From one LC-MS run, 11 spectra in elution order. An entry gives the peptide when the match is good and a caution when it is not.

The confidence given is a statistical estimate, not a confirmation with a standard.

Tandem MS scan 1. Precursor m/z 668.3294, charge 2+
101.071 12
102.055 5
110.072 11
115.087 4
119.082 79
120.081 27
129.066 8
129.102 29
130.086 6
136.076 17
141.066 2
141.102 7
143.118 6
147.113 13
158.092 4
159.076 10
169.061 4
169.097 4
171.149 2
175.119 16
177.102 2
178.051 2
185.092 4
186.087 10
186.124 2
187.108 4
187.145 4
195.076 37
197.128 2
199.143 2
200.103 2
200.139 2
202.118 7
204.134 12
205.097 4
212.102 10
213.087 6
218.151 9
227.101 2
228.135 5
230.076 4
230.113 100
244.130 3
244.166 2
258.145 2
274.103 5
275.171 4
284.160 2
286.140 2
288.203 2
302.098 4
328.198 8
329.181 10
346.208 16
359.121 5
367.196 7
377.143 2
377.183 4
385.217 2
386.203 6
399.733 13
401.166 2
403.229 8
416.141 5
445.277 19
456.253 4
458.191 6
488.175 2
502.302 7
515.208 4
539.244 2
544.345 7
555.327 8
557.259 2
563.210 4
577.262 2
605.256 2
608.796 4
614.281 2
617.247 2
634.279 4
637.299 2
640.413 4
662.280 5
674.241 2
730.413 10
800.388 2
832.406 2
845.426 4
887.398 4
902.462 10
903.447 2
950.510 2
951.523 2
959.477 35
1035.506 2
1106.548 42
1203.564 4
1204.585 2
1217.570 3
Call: TQFGGDE(cam)VVQAK (0.70) / another sequence or form (0.30)
Observed mass: 1334.644 Da
Peaks accounted for:
147.113  y1
218.151  y2
346.208  y3
445.277  y4
544.345  y5
730.413  y6
845.426  y7
902.462  y8
959.477  y9
1106.548  y10
230.113  b2
377.183  b3
129.102  y1-H2O
130.086  y1-NH3
200.139  y2-H2O
328.198  y3-H2O
329.181  y3-NH3
1217.570  y11-NH3
608.796  y11-H2O++
212.102  b2-H2O
213.087  b2-NH3
202.118  a2
171.149  internal-VV-CO
177.102  internal-FG-CO
199.143  internal-VV
200.103  internal-QA
205.097  internal-FG
228.135  internal-VQ
230.076  internal-GGD
258.145  internal-E(cam)V-CO
274.103  internal-DE(cam)-CO
286.140  internal-E(cam)V
302.098  internal-DE(cam)
359.121  internal-GDE(cam)
377.143  internal-FGGD
401.166  internal-DE(cam)V
416.141  internal-GGDE(cam)
458.191  internal-GDE(cam)V
101.071  imm. Q
120.081  imm. F

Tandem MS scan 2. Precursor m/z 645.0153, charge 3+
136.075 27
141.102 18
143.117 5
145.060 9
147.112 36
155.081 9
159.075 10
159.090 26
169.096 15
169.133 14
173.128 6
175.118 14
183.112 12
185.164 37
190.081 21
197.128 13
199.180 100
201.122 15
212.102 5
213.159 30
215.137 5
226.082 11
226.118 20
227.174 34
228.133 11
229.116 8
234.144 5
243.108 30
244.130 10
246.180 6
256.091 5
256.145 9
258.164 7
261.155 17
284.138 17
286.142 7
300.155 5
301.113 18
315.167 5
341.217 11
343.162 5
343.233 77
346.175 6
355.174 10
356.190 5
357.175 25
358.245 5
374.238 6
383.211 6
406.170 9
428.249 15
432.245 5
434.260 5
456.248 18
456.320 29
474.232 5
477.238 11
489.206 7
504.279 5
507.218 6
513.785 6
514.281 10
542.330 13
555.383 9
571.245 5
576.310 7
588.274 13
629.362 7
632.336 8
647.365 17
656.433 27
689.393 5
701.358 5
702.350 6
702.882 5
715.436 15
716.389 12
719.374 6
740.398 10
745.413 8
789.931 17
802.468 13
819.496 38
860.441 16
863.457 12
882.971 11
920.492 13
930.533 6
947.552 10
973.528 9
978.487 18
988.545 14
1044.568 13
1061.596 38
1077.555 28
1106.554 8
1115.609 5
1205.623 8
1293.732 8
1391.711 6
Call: APWVE(cam)PLRGPNGLDINK (0.35) / another sequence or form (0.65)
Observed mass: 1932.024 Da
Peaks accounted for:
147.112  y1
261.155  y2
374.238  y3
1293.732  y12
647.365  y12++
740.398  y13++
789.931  y14++
882.971  y15++
169.096  b2
355.174  b3
244.130  y2-NH3
141.102  a2
159.090  imm. W

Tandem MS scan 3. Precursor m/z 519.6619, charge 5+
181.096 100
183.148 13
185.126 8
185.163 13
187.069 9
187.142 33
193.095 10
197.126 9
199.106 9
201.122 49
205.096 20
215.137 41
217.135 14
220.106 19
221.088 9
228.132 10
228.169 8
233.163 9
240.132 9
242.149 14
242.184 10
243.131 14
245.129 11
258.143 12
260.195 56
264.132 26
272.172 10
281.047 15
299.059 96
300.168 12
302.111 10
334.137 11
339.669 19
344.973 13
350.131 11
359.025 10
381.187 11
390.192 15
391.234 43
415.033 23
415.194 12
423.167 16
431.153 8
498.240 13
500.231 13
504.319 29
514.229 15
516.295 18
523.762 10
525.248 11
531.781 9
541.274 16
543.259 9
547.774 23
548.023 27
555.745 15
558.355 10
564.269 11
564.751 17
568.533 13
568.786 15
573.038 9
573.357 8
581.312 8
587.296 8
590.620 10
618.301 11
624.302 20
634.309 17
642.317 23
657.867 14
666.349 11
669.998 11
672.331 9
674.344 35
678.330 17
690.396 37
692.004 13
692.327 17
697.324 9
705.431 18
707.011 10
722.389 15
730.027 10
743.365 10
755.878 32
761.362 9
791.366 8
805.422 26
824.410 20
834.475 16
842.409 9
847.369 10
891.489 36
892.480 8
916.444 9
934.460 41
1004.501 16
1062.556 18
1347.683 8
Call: unidentified
Observed mass: 2593.273 Da

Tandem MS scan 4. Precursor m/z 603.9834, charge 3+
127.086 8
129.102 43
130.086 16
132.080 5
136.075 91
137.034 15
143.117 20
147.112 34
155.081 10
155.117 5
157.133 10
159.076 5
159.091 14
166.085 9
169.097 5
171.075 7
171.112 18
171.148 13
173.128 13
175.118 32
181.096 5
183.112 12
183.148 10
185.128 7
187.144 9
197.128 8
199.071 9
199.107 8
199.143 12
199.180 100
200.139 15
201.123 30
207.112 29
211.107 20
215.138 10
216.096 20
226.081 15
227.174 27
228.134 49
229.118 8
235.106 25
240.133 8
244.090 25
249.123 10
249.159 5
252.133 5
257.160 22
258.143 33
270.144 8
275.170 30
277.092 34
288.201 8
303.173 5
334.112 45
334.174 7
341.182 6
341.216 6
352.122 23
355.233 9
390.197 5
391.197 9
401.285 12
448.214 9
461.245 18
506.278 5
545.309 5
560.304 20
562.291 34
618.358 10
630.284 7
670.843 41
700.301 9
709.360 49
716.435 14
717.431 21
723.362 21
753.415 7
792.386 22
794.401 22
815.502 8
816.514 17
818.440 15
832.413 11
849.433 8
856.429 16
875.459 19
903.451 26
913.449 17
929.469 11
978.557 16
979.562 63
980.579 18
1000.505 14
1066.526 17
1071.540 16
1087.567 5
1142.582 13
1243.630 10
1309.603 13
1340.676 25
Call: unidentified
Observed mass: 1808.928 Da

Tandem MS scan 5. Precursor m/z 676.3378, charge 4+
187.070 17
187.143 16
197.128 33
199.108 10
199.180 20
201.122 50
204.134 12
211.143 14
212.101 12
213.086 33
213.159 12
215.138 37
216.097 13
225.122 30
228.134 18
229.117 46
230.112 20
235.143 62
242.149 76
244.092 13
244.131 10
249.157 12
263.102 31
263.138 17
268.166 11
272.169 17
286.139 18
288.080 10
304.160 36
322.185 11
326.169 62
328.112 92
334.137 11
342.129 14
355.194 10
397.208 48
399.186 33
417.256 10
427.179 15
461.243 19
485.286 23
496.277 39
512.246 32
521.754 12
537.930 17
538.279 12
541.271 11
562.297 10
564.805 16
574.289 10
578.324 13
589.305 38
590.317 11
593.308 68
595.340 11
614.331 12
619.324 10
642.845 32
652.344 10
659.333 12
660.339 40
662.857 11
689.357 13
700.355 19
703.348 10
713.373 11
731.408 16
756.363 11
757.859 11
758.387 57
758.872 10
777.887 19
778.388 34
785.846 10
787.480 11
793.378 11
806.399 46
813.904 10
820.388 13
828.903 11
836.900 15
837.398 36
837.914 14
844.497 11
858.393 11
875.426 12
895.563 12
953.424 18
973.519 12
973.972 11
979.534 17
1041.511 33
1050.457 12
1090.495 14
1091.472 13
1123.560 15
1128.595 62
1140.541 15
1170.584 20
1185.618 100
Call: VYPLDAVFDAPDDVPDEIKE(cam)NKR (0.30) / VYPLDAVFDAPDDVPDEIK(cam)ENKR (0.05) / another sequence or form (0.65)
Observed mass: 2701.322 Da
Peaks accounted for (first sequence):
417.256  y3
731.408  y5
844.497  y6
973.519  y7
1185.618  y9
593.308  y9++
642.845  y10++
700.355  y11++
757.859  y12++
806.399  y13++
537.930  y13+++
263.138  b2
659.333  b6
1170.584  b11-H2O
1041.511  b19-H2O++
235.143  a2
286.139  internal-DAV
326.169  internal-PLD
328.112  internal-PDD
334.137  internal-FDA
342.129  internal-PDE
397.208  internal-PLDA
427.179  internal-PDDV
496.277  internal-PLDAV

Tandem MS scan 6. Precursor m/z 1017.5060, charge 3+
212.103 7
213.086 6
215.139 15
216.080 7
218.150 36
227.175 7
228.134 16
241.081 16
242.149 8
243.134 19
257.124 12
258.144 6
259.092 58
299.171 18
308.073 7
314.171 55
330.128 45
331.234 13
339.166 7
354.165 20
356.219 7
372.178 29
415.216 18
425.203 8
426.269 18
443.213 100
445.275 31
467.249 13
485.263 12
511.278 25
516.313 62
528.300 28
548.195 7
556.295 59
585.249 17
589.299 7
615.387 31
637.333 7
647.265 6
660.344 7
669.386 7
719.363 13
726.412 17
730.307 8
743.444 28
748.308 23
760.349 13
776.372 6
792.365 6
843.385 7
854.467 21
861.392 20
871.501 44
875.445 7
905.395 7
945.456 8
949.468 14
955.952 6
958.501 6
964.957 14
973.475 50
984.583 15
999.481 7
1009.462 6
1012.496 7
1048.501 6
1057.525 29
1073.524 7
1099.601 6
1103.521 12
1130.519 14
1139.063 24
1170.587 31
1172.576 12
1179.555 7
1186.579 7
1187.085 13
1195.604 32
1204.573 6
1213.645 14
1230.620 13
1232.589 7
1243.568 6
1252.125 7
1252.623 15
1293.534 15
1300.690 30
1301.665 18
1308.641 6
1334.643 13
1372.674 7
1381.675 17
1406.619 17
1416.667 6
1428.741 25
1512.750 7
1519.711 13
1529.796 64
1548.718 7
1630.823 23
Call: not identified
Observed mass: 3049.496 Da

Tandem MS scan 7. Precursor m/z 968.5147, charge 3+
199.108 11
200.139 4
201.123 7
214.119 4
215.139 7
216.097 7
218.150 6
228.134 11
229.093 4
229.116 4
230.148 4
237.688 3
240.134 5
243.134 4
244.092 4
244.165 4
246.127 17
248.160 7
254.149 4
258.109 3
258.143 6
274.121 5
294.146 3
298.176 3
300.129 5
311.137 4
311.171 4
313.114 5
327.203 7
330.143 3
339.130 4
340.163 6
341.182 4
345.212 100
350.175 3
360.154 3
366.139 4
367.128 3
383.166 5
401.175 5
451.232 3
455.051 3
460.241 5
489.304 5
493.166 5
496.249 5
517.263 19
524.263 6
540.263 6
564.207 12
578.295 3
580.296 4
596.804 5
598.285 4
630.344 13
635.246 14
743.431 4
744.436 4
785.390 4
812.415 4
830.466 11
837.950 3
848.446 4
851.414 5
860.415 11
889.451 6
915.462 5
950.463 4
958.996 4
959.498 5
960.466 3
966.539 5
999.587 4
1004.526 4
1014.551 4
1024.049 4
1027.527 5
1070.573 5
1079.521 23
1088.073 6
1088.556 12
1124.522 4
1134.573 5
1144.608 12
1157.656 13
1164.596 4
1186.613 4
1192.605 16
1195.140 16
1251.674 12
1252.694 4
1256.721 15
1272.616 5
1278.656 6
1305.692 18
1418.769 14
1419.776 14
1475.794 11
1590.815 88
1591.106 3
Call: ANNTLTIEDSGIGMTKVDLVNNLGTIAK selected as M+1 (0.90)
Chemical formula: C123H212N34O44S
Calculated mass: 2901.5117 Da
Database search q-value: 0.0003
Protein: Heat shock protein 90 (Q5DK78)
Protein positions: 50-77
Observed mass: 2902.522 Da (M+1 peak)
Peaks accounted for:
218.150  y2
489.304  y5
830.466  y8
1157.656  y11
1256.721  y12
743.431  y14++
1088.073  y21++
1144.608  y22++
1195.140  y23++
1251.674  y24++
300.129  b3
401.175  b4
200.139  y2-H2O
201.123  y2-NH3
1014.551  y20-H2O++
1186.613  y23-NH3++
383.166  b4-H2O
496.249  b5-H2O
598.285  b6-NH3

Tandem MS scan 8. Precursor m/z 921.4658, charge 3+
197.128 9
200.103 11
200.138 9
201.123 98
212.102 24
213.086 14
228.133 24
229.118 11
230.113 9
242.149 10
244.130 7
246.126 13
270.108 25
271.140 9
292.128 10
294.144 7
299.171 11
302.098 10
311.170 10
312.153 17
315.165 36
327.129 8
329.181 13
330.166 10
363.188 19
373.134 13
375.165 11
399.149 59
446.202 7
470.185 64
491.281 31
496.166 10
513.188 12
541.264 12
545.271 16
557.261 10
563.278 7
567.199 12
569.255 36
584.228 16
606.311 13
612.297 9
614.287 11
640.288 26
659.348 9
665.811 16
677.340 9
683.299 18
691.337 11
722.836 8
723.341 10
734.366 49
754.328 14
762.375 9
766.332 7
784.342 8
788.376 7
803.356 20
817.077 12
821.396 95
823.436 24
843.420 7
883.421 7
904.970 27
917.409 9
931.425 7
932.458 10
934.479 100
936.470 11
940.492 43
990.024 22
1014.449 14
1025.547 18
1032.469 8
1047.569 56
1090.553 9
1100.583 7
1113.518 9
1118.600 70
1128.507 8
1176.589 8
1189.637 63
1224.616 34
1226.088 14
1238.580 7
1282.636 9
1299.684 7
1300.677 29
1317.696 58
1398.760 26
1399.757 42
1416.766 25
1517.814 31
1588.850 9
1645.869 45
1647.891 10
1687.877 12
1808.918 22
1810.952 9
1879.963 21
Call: SINPD(cam)EAVAYGATVQAAILSGADKSEK (0.35) / SINPDE(cam)AVAYGATVQAAILSGADKSEK (0.35) / another sequence or form (0.30)
Observed mass: 2761.376 Da
Peaks accounted for (first sequence):
363.188  y3
491.281  y4
606.311  y5
677.340  y6
734.366  y7
821.396  y8
934.479  y9
1047.569  y10
1118.600  y11
1189.637  y12
1317.696  y13
659.348  y13++
1416.766  y14
1517.814  y15
1588.850  y16
1645.869  y17
823.436  y17++
1808.918  y18
904.970  y18++
1879.963  y19
940.492  y19++
990.024  y20++
1025.547  y21++
1224.616  y24++
201.123  b2
315.165  b3
784.342  b7
883.421  b8
330.166  y6-H2O++
1100.583  y11-H2O
1299.684  y13-H2O
1300.677  y13-NH3
1398.760  y14-H2O
766.332  b7-H2O
200.103  internal-QA
200.138  internal-IN-CO
212.102  internal-NP
228.133  internal-IN
230.113  internal-GAT
242.149  internal-AVA
244.130  internal-DK
270.108  internal-PD(cam)
271.140  internal-QAA
292.128  internal-AYG
299.171  internal-VQA
302.098  internal-D(cam)E
311.170  internal-TVQ-H2O
329.181  internal-TVQ
373.134  internal-D(cam)EA
399.149  internal-PD(cam)E
470.185  internal-PD(cam)EA
569.255  internal-PD(cam)EAV
640.288  internal-PD(cam)EAVA
1399.757  y14-H2O M+1

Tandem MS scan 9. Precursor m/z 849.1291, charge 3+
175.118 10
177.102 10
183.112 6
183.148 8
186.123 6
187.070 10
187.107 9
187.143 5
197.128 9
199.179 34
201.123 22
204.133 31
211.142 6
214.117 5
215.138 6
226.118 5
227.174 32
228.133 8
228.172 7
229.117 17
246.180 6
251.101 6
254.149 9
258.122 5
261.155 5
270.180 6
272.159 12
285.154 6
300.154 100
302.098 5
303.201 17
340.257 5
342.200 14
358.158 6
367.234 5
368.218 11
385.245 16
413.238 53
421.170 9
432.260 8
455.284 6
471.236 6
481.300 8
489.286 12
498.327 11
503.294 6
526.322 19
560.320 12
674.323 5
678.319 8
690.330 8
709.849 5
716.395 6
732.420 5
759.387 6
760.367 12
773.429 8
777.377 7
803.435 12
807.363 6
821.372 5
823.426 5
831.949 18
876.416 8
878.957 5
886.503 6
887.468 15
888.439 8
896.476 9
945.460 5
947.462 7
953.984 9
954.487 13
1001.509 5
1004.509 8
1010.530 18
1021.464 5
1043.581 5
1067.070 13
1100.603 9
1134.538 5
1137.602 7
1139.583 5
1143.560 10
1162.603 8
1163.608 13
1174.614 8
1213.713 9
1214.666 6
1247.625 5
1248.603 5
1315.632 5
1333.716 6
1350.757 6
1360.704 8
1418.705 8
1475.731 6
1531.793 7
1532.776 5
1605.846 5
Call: unidentified
Observed mass: 2544.365 Da

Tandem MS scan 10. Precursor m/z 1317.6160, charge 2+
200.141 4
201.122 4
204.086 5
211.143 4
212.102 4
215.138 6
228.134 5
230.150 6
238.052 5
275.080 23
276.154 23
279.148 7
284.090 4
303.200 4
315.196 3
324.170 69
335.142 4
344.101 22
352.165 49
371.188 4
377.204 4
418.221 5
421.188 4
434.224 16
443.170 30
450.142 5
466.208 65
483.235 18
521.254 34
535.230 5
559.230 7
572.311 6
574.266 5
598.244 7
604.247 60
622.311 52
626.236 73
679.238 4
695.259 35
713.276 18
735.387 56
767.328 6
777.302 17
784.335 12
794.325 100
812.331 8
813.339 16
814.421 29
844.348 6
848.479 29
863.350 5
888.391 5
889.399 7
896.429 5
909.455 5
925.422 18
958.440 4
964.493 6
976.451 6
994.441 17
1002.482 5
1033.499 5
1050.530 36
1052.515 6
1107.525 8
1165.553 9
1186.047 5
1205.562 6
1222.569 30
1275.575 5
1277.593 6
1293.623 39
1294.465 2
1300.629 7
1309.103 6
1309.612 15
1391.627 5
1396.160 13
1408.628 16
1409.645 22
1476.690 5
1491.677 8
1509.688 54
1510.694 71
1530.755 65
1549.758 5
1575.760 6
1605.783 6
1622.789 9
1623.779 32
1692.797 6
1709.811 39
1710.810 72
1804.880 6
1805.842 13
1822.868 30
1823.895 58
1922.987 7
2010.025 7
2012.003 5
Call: (cam)-FFNC(cam)SVLSITDAGDSDILTSGTKE (0.75) / another sequence or form (0.25)
Observed mass: 2633.217 Da
Peaks accounted for:
276.154  y2
377.204  y3
434.224  y4
521.254  y5
622.311  y6
735.387  y7
848.479  y8
1050.530  y10
1165.553  y11
1222.569  y12
1293.623  y13
1408.628  y14
1509.688  y15
1622.789  y16
1709.811  y17
1822.868  y18
352.165  b2
466.208  b3
626.236  b4
713.276  b5
812.331  b6
925.422  b7
1033.499  y10-NH3
1205.562  y12-NH3
1391.627  y14-NH3
1491.677  y15-H2O
1692.797  y17-NH3
1804.880  y18-H2O
1805.842  y18-NH3
695.259  b5-H2O
794.325  b6-H2O
994.441  b8-H2O
1107.525  b9-H2O
324.170  a2
598.244  a4
1309.103  precursor-NH3++
201.122  internal-LS
215.138  internal-IT
230.150  internal-TK
275.080  internal-NC(cam)
1309.612  precursor-NH3++ M+1
1510.694  y15 M+1
1710.810  y17 M+1

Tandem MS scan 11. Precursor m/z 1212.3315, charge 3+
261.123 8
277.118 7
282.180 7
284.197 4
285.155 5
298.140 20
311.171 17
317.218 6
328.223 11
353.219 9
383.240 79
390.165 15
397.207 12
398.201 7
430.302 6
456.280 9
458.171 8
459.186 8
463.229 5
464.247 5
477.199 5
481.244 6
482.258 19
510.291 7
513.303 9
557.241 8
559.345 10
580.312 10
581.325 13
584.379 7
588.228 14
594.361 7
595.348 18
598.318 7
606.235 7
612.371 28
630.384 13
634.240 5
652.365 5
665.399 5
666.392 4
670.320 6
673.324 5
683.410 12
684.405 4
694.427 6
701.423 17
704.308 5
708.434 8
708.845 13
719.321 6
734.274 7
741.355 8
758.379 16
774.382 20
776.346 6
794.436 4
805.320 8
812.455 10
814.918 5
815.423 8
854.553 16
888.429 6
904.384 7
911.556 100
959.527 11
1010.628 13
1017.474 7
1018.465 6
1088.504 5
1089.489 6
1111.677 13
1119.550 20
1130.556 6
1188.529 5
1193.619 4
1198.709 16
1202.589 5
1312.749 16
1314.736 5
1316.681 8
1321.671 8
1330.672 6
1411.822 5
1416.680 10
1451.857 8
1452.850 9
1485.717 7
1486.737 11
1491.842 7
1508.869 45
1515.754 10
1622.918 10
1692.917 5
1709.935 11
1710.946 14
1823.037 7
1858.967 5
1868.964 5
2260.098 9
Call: no confident match
Observed mass: 3633.973 Da

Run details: Sample species: Phaeodactylum tricornutum. Sample details: material: cells. The enzyme used for digestion was trypsin. The mass spectrometer used for acquisition was Q Exactive Plus.